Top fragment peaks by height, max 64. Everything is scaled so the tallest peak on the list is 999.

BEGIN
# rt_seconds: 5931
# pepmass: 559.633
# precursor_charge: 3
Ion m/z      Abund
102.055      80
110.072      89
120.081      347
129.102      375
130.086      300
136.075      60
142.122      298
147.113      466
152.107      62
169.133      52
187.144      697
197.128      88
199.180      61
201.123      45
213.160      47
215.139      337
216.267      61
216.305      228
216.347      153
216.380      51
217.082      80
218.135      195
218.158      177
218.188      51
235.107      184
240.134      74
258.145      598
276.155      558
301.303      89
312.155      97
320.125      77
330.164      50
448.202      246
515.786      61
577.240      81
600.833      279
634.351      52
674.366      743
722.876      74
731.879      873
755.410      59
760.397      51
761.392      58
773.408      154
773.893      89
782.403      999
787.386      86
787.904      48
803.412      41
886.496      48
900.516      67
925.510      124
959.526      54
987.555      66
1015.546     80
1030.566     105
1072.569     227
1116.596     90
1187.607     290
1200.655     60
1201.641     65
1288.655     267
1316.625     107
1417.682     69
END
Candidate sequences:
1. ITDFGLARLLEGDEK (high, 99%)
Modified residues: none | Calculated mass: 1675.8781 Da | Explained intensity: 65% | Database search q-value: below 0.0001 | From protein: Receptor tyrosine-protein kinase erbB-4 (Erbb4, Q61527) | Location: 859-873 | Protein's organism: Mus musculus | Neutral mass: 1675.877 Da | Order not shown by the fragments: G5-R8, G12-D13
Annotated peaks: imm(E) (102.055), imm(F) (120.081), y1-H2O (129.102), y1-NH3 (130.086), y1 (147.113), a2 (187.144), b2-H2O (197.128), b2 (215.139), TD internal (217.082), y2-H2O (258.145), y2 (276.155), b3-H2O (312.155), DFG internal (320.125), b3 (330.164), y4 (448.202), y5 (577.240), y11^2 (600.833), y12^2 (674.366), y13-H2O^2 (722.876), y13^2 (731.879), y14-NH3^2 (773.893), y14^2 (782.403), y7 (803.412), b9 (987.555), y11 (1200.655)

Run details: Sample: Mus musculus. Experimental condition: strain: C57BL/10J; extract: SDS lysate, MED FASP LysC and trypsin digest. The proteins were cleaved with trypsin. Instrument: Q Exactive HF; fragmentation: HCD.